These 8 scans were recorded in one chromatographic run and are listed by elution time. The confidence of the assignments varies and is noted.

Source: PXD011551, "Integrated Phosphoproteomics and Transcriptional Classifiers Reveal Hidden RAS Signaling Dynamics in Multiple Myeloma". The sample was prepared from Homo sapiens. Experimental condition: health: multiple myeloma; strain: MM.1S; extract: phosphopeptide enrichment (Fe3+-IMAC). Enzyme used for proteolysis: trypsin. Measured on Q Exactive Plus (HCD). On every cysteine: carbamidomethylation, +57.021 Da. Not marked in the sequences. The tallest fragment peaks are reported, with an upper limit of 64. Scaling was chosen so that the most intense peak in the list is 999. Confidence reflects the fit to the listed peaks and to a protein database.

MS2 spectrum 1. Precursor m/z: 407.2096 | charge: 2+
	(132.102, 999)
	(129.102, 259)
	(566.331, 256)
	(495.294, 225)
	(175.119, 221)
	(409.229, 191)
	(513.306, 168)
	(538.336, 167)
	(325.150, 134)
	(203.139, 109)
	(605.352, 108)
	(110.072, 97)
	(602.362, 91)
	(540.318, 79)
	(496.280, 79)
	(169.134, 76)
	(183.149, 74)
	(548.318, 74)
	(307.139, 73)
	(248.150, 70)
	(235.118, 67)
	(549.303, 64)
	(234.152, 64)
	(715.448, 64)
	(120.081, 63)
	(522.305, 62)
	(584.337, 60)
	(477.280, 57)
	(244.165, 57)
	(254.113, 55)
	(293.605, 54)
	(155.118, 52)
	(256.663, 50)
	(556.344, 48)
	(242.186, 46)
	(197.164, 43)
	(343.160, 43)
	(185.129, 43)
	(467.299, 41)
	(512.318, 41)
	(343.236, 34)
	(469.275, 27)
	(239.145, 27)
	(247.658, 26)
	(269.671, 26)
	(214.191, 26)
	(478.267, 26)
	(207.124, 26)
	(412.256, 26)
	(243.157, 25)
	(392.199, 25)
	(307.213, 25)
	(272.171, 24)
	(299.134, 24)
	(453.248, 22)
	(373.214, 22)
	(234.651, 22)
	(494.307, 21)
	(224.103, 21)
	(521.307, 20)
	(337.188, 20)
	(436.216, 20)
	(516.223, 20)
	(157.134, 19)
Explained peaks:
- 132.10: y1
- 203.14: y2
- 242.19: b2
- 343.24: b3
- 185.13: y2-H2O
- 373.21: y4-H3PO4
- 412.26: b4-H3PO4
- 513.31: b5-H3PO4
- 584.34: b6-H3PO4
- 214.19: a2
Interpretation: KITS[Phospho]TAL
Assignment confidence: 75%
Other possibilities: KITST[Phospho]AL (confidence 15%)
The doubt is over which residue is modified.

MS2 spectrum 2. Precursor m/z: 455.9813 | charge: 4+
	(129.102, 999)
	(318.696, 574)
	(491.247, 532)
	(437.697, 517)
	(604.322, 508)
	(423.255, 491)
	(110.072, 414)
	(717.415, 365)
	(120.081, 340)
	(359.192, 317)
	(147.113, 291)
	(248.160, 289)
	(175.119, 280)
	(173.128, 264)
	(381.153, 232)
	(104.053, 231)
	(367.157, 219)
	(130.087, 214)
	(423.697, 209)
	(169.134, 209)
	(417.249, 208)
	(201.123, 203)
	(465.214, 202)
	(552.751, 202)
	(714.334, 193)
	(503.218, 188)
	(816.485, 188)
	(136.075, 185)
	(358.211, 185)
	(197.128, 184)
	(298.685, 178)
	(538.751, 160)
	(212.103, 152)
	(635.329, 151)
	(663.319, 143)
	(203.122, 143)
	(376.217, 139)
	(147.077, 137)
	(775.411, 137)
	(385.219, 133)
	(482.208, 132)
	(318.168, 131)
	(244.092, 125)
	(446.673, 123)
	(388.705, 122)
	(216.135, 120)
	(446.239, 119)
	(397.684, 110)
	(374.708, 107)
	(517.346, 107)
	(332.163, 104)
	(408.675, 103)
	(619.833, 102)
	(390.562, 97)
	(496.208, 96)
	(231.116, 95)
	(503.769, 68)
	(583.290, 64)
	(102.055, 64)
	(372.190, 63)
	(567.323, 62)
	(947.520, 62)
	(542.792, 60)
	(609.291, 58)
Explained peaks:
- 147.11: y1
- 248.16: y2
- 376.22: y3
- 491.25: y4
- 604.32: y5
- 717.42: y6
- 816.49: y7
- 947.52: y8
- 542.79: y9++
- 619.83: y11++
- 201.12: b2
- 437.70: b8++
- 503.22: b9++
- 552.75: b10++
- 609.29: b11++
- 129.10: y1-H2O
- 130.09: y1-NH3
- 358.21: y3-H2O
- 359.19: y3-NH3
- 388.71: b8-H3PO4++
- 503.77: b10-H3PO4++
- 714.33: b13-H2O++
- 173.13: a2
- 203.12: internal-MV-CO
- 216.14: internal-SK
- 231.12: internal-MV
- 244.09: internal-DQ
- 104.05: M immonium
- 110.07: H immonium
Interpretation: ISSKS[Phospho]PGHMVILDQTK
Assignment confidence: 80%
Other possibilities: ISS[Phospho]KSPGHMVILDQTK (confidence 20%)
The doubt is over which residue is modified.

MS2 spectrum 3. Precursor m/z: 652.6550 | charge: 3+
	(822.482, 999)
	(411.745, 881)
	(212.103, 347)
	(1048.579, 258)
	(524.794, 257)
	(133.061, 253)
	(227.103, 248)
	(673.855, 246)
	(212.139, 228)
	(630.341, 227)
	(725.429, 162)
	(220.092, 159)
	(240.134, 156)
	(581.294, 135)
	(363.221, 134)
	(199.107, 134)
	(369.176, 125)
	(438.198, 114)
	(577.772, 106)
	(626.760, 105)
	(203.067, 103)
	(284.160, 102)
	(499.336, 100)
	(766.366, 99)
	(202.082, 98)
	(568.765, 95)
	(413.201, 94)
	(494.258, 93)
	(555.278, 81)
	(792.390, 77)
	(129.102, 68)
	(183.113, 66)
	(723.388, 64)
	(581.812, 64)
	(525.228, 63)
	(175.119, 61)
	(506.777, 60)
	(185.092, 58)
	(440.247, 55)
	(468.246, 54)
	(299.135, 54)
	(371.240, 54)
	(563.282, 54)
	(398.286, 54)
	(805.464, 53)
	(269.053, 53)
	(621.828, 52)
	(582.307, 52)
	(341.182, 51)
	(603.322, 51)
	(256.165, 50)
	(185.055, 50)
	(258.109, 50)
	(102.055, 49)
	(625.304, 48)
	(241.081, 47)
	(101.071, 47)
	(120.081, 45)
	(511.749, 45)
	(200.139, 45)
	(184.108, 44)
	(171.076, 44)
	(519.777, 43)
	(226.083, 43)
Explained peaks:
- 175.12: y1
- 371.24: y3
- 499.34: y4
- 725.43: y6
- 363.22: y6++
- 822.48: y7
- 411.75: y7++
- 1048.58: y9
- 524.79: y9++
- 581.81: y10++
- 630.34: y11++
- 673.86: y12++
- 723.39: y13++
- 269.05: b2
- 805.46: y7-NH3
- 621.83: y11-NH3++
- 171.08: b2-H3PO4
- 284.16: b3-H3PO4
- 413.20: b4-H3PO4
- 184.11: internal-PN-CO
- 185.09: internal-SP
- 199.11: internal-PE-CO
- 212.10: internal-PN
- 227.10: internal-PE
- 299.14: internal-SPN
- 438.20: internal-PNPE
- 102.06: E immonium
Interpretation: TS[Phospho]LEVSPNPEPPEKPVR
Assignment confidence: 80%
Other possibilities: T[Phospho]SLEVSPNPEPPEKPVR (confidence 15%)
The doubt is over which residue is modified.

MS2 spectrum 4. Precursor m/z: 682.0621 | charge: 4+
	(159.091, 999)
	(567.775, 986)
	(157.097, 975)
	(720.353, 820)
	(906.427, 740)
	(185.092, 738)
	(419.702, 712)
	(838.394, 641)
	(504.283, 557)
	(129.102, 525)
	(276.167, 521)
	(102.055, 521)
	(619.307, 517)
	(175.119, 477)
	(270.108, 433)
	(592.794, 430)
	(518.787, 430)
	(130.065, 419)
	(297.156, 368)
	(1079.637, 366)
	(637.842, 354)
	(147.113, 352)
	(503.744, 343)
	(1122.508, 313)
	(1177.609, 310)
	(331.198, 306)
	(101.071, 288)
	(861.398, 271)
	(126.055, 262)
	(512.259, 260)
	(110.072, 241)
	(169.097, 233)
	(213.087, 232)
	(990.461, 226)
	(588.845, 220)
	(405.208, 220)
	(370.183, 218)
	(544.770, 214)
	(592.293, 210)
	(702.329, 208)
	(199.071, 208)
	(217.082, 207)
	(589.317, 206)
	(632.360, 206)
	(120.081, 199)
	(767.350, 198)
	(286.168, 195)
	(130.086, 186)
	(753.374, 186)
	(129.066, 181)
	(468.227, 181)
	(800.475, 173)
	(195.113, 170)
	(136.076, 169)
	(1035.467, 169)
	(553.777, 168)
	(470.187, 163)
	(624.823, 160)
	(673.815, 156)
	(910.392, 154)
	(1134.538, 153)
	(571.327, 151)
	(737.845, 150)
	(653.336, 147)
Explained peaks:
- 175.12: y1
- 276.17: y2
- 405.21: y3
- 504.28: y4
- 619.31: y5
- 720.35: y6
- 906.43: y7
- 1035.47: y8
- 1122.51: y9
- 767.35: b6
- 838.39: b7
- 419.70: b7++
- 468.23: b8++
- 503.74: b9++
- 1134.54: b10
- 567.78: b10++
- 673.82: b12++
- 702.33: b13++
- 737.85: b14++
- 910.39: b17++
- 518.79: b10-H3PO4++
- 624.82: b12-H3PO4++
- 653.34: b13-H3PO4++
- 753.37: b15-H3PO4++
- 129.07: internal-GA
- 169.10: internal-AP
- 185.09: internal-PD-CO
- 199.07: internal-ES-H2O
- 213.09: internal-PD
- 217.08: internal-ES
- 270.11: internal-PDG
- 297.16: internal-PAQ
- 470.19: internal-PDGAE
- 101.07: Q immonium
- 102.06: E immonium
- 159.09: W immonium
Interpretation: RRSS[Phospho]TVAPAQPDGAESEWTDVETR
Assignment confidence: 40%
Other possibilities: RRS[Phospho]STVAPAQPDGAESEWTDVETR (confidence 35%); RRSST[Phospho]VAPAQPDGAESEWTDVETR (confidence 20%)
The doubt is over which residue is modified.

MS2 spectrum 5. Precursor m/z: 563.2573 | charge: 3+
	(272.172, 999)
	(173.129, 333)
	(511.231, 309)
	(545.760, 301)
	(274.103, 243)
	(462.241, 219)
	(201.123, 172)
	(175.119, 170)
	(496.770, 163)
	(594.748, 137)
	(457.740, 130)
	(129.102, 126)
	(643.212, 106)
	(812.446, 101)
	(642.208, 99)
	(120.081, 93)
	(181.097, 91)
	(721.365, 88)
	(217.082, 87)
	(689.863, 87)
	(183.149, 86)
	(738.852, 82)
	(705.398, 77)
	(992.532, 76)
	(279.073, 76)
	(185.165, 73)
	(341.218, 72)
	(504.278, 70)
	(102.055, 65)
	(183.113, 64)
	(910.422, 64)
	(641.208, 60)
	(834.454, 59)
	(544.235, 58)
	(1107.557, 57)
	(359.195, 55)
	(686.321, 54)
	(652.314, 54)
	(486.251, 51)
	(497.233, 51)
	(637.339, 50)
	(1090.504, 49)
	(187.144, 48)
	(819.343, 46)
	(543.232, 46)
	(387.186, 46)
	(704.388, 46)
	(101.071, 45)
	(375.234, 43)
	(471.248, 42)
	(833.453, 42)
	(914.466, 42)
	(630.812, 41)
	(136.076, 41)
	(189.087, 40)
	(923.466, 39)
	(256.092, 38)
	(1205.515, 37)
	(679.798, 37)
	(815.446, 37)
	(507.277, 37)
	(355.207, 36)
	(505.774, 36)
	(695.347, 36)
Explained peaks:
- 175.12: y1
- 272.17: y2
- 910.42: y7
- 594.75: y9++
- 679.80: y11++
- 201.12: b2
- 387.19: b4
- 355.21: y3-H3PO4
- 486.25: y4-H3PO4
- 812.45: y7-H3PO4
- 497.23: y8-H3PO4++
- 1090.50: y9-H3PO4
- 545.76: y9-H3PO4++
- 630.81: y11-H3PO4++
- 738.85: y13-H3PO4++
- 183.11: b2-H2O
- 173.13: a2
- 359.20: a4
- 189.09: internal-SE-CO
- 217.08: internal-SE
- 256.09: internal-SEG-H2O
- 274.10: internal-SEG
- 279.07: internal-PT[Phospho]
- 102.06: E immonium
Interpretation: ISEGLPT[Phospho]PTKMT[Phospho]PR
Assignment confidence: 98%
Other possibilities: none found
Modified residues: phosphorylation on T7 and phosphorylation on T12
Formula: C66H116N18O27P2S
Order not fixed by the main ion series: I1-S2, P6-T7, P8-T12

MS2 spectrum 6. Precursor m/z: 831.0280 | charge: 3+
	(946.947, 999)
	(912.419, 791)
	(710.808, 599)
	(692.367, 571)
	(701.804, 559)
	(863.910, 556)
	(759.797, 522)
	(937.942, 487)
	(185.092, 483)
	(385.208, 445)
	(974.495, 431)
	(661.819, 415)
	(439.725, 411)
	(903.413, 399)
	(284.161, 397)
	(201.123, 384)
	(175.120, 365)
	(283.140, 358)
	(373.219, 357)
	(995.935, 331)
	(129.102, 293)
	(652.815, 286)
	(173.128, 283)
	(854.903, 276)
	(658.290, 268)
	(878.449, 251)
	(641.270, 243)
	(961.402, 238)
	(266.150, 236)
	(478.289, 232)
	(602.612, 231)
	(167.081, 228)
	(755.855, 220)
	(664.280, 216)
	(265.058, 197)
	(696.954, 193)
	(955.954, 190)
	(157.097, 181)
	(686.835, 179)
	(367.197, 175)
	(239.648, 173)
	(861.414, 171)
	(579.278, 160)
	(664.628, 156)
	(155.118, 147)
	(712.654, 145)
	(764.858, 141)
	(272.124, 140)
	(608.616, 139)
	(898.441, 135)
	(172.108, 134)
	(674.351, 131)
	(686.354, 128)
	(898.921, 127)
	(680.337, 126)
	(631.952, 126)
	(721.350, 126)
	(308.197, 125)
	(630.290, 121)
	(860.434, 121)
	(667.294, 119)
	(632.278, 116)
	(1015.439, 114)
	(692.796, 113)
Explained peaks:
- 175.12: y1
- 478.29: y3
- 239.65: y3++
- 878.45: y7
- 439.73: y7++
- 630.29: y10++
- 686.84: y11++
- 201.12: b2
- 860.43: y7-H2O
- 861.41: y7-NH3
- 721.35: y12-H3PO4++
- 764.86: y13-H3PO4++
- 863.91: y15-H3PO4++
- 955.95: y17-H3PO4++
- 995.94: y17-H2O++
- 284.16: b3-H2O
- 385.21: b4-H3PO4
- 173.13: a2
- 272.12: internal-DGV
Interpretation: LSTT[Phospho]PSPTSS[Phospho]LHEDGVEDFRR
Assignment confidence: 30%
Other possibilities: LST[Phospho]TPSPTSS[Phospho]LHEDGVEDFRR (confidence 25%); LSTTPS[Phospho]PTSS[Phospho]LHEDGVEDFRR (confidence 25%); LSTT[Phospho]PSPTS[Phospho]SLHEDGVEDFRR (confidence 5%); something else (confidence 15%)
The doubt is over which residue is modified.

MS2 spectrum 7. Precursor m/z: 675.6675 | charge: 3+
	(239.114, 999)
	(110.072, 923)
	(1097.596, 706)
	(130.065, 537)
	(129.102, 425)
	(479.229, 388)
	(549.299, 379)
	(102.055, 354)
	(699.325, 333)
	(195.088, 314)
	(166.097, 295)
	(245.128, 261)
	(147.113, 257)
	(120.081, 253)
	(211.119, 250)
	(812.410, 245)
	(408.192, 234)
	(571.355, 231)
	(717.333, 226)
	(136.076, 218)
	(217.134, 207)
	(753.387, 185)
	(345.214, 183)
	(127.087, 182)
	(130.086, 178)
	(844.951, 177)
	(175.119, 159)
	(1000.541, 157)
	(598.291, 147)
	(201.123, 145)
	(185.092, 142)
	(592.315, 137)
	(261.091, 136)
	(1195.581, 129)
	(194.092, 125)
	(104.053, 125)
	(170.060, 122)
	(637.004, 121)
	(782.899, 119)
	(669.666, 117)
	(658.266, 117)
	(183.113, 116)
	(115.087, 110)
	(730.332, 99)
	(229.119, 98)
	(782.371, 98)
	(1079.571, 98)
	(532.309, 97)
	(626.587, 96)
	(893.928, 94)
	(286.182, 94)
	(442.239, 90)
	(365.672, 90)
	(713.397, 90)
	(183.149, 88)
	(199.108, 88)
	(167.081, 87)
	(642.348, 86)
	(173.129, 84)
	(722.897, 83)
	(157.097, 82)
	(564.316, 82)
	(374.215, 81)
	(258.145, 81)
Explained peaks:
- 147.11: y1
- 345.21: y3
- 1195.58: y10
- 598.29: y10++
- 239.11: b2
- 717.33: b6
- 129.10: y1-H2O
- 130.09: y1-NH3
- 713.40: y6-H3PO4
- 1000.54: y9-H3PO4
- 1097.60: y10-H3PO4
- 549.30: y10-H3PO4++
- 722.90: y13-H3PO4++
- 844.95: y15-H3PO4++
- 699.33: b6-H2O
- 812.41: b7-H2O
- 211.12: a2
- 669.67: parent-H2O+++
- 157.10: internal-PS-CO
- 167.08: internal-PS-H2O
- 173.13: internal-SL-CO
- 183.11: internal-SL-H2O
- 185.09: internal-PS
- 199.11: internal-TP
- 201.12: internal-SL
- 217.13: internal-PF-CO
- 245.13: internal-PF
- 408.19: internal-PFY
- 479.23: internal-PFYA
- 592.32: internal-PFYAL
- 102.06: E immonium
- 110.07: H immonium
- 120.08: F immonium
- 136.08: Y immonium
Interpretation: HTPFYALPSSLERT[Phospho]PTK
Assignment confidence: 75%
Other possibilities: HTPFYALPSS[Phospho]LERTPTK (confidence 15%); HTPFYALPS[Phospho]SLERTPTK (confidence 10%)
The doubt is over which residue is modified.

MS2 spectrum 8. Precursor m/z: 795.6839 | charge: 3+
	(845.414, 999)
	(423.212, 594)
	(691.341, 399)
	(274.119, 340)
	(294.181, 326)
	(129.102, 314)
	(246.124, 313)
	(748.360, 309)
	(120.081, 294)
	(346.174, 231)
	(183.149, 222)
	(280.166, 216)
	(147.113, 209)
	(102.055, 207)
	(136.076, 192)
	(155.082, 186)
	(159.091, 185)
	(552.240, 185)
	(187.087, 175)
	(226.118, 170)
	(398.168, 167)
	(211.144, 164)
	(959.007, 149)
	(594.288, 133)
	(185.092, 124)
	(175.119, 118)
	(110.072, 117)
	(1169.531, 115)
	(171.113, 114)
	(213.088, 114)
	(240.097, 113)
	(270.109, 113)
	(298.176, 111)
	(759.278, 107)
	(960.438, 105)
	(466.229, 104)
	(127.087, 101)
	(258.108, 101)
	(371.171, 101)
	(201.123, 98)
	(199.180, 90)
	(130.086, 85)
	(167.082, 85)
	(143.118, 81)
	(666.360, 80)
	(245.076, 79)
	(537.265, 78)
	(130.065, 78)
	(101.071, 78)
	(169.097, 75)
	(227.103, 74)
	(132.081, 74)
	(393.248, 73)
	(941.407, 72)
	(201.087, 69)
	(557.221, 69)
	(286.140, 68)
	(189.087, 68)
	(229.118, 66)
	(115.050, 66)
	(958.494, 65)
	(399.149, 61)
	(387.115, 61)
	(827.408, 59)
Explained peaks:
- 147.11: y1
- 294.18: y2
- 466.23: y4
- 537.27: y5
- 594.29: y6
- 691.34: y7
- 346.17: y7++
- 748.36: y8
- 845.41: y9
- 423.21: y9++
- 960.44: y10
- 274.12: b2
- 371.17: b3
- 129.10: y1-H2O
- 130.09: y1-NH3
- 827.41: y9-H2O
- 666.36: b6-H3PO4
- 246.12: a2
- 127.09: internal-PG-CO
- 143.12: internal-GL-CO
- 155.08: internal-PG
- 171.11: internal-GL
- 183.15: internal-PL-CO
- 185.09: internal-DP-CO
- 201.12: internal-IS
- 211.14: internal-PL
- 213.09: internal-DP
- 226.12: internal-PGA
- 229.12: internal-LD
- 270.11: internal-DPG
- 286.14: internal-GLD
- 398.17: internal-PGAGD
- 120.08: F immonium
- 159.09: W immonium
Interpretation: SWPLS[Phospho]ISDSDSGLDPGPGAGDFK
Assignment confidence: 35%
Other possibilities: SWPLSISDSDS[Phospho]GLDPGPGAGDFK (confidence 25%); SWPLSISDS[Phospho]DSGLDPGPGAGDFK (confidence 20%); SWPLSIS[Phospho]DSDSGLDPGPGAGDFK (confidence 15%)
The doubt is over which residue is modified.